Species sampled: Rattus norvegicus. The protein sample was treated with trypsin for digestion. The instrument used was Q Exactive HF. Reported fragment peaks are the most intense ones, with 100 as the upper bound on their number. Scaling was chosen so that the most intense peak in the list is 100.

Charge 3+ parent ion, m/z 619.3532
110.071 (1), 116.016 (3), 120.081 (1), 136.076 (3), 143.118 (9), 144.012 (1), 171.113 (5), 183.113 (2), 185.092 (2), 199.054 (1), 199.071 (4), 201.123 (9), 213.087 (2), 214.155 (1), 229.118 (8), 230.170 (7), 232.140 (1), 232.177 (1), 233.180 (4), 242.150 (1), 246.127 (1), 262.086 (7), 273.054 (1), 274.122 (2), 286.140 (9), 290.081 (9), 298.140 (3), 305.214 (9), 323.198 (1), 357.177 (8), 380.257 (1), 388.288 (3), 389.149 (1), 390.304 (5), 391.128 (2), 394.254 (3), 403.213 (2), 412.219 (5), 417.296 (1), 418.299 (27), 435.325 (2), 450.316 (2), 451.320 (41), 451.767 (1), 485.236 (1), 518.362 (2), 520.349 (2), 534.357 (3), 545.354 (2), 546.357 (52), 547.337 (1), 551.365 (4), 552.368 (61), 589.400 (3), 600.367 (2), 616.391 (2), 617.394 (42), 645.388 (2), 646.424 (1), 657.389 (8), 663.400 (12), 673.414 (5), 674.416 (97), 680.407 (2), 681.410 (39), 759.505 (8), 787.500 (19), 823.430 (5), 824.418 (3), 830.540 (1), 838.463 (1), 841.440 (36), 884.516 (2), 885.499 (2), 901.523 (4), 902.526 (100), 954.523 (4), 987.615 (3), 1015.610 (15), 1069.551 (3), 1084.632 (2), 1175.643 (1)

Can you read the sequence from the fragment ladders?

Converting the precursor at m/z 619.3532 (3+) to neutral mass gives 1855.038 Da.

y ladder from the C-terminus, baseline water + proton = 19.018:
y1 451.320: +432.302 = K(+304.21)
y2 552.368: +101.048 = T
y3 681.410: +129.042 = E
y4 841.440: +160.030 = C(+57.02)
y5 954.523: +113.083 = L/I
y6 1069.551: +115.028 = D
Gap between the last y ion and the whole peptide (MH+): 786.49 = an unresolved gap

The b series goes from the N-terminus, and its starting value is a proton (1.007):
b1 418.299: +417.292 = L/I with the terminal +304.21
b2 546.357: +128.058 = Q
b3 617.394: +71.037 = A
b4 674.416: +57.022 = G
b5 787.500: +113.084 = L/I
b6 902.526: +115.026 = D
b7 1015.610: +113.084 = L/I
b8 1175.643: +160.033 = C(+57.02)
(MH+ - H2O) less the final b ion: 662.39 = an unresolved gap

(+304.21)-LQAGIDLC(+57.02)ETK(+304.21) is the matched peptide, and its calculated mass is 1855.037 Da. Caveat: nothing in these steps tells L from I.

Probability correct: 0.99
Identified fragments: 451.320 is y1, 552.368 is y2, 681.410 is y3, 841.440 is y4, 954.523 is y5, 1069.551 is y6, 418.299 is b1, 546.357 is b2, 617.394 is b3, 674.416 is b4, 787.500 is b5, 902.526 is b6, 1015.610 is b7, 1175.643 is b8, 534.357 is y2-H2O, 663.400 is y3-H2O, 823.430 is y4-H2O, 824.418 is y4-NH3, 412.219 is y4-H2O 2+, 600.367 is b3-NH3, 657.389 is b4-NH3, 884.516 is b6-H2O, 885.499 is b6-NH3, 390.304 is a1, 518.362 is a2, 589.400 is a3, 646.424 is a4, 759.505 is a5, 987.615 is a7, 143.118 is GI-CO internal, 171.113 is GI internal, 201.123 is ID-CO internal, 229.118 is ID internal, 242.150 is AGI internal, 246.127 is LC(+57.02)-CO internal, 262.086 is C(+57.02)E-CO internal, 274.122 is LC(+57.02) internal, 286.140 is GID internal, 290.081 is C(+57.02)E internal, 357.177 is AGID internal, 389.149 is DLC(+57.02) internal, 391.128 is C(+57.02)ET internal, 305.214 is whole tag